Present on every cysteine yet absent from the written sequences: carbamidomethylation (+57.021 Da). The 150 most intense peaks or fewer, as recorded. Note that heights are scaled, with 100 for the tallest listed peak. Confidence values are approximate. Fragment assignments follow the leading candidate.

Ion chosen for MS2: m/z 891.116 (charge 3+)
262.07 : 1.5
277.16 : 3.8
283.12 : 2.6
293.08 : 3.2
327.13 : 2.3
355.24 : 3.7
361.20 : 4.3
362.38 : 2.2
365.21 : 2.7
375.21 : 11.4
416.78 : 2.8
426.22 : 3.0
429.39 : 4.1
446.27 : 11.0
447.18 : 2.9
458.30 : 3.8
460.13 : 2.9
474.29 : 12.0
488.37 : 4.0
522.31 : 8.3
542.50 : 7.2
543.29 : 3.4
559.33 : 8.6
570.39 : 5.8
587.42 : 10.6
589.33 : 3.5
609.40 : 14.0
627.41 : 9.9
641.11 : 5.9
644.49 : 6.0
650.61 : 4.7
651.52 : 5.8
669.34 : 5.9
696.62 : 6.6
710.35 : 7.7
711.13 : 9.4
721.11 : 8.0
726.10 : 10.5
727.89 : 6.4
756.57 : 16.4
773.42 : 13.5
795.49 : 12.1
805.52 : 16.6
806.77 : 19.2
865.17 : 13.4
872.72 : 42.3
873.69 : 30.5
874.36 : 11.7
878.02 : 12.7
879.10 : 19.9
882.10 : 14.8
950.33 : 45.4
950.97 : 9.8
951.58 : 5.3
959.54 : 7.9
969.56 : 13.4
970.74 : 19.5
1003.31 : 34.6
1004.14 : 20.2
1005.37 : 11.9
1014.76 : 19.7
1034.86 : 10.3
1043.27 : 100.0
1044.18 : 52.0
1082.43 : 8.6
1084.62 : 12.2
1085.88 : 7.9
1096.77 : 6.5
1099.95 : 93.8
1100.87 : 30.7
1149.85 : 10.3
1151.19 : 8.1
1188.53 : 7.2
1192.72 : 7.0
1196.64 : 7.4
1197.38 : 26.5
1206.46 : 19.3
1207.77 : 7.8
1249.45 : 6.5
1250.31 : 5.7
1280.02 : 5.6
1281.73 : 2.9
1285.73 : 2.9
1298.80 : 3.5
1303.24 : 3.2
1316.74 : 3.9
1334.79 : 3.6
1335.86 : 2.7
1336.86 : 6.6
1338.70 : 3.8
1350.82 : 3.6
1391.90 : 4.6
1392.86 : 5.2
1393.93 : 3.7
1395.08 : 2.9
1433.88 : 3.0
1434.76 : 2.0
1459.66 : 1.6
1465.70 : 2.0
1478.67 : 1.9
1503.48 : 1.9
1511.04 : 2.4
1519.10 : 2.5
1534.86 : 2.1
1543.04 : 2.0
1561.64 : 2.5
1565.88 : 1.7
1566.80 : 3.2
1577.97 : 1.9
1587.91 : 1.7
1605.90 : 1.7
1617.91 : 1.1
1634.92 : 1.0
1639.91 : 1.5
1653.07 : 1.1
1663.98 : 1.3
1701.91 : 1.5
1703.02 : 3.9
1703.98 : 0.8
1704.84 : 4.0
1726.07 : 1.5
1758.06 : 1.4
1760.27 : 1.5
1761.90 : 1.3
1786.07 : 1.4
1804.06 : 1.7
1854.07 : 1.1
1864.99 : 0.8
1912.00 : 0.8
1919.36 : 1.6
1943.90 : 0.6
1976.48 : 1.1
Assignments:
m/z 522.31: y4
m/z 609.40: y5
m/z 710.35: y6
m/z 641.11: y12 2+
m/z 669.34: y13 2+
m/z 726.10: y14 2+
m/z 950.33: y18 2+
m/z 1014.76: y19 2+
m/z 1043.27: y20 2+
m/z 1099.95: y21 2+
m/z 1206.46: y23 2+
m/z 375.21: b3
m/z 474.29: b4
m/z 587.42: b5
m/z 644.49: b6
m/z 773.42: b7
m/z 1334.79: b12
m/z 696.62: b13 2+
m/z 570.39: b5-NH3
m/z 627.41: b6-NH3
m/z 1316.74: b12-H2O
m/z 559.33: a5
m/z 969.56: y9 or b9
m/z 1084.62: y10 or b10
m/z 1335.86: b12 M+1
Candidates, best first:
1) IFNVLGEPVDDLGPVDTGTTSPIHR and a sodium ion in place of a proton (+21.982 Da), position not fixed by the fragments | 0.90
Measured neutral mass: 2670.326 Da

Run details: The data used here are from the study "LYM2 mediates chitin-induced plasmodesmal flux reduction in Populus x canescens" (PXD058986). Derived from Populus tremula x Populus alba. Experimental condition: strain: INRA 717-1B4; material: leaf; extract: chitin bead affinity pull-down, SDS-PAGE gel slice in-gel tryptic digest. Cleavage enzyme: trypsin. Source instrument: LTQ Orbitrap Velos. Fragment masses are of low resolution, good to about 0.5 m/z.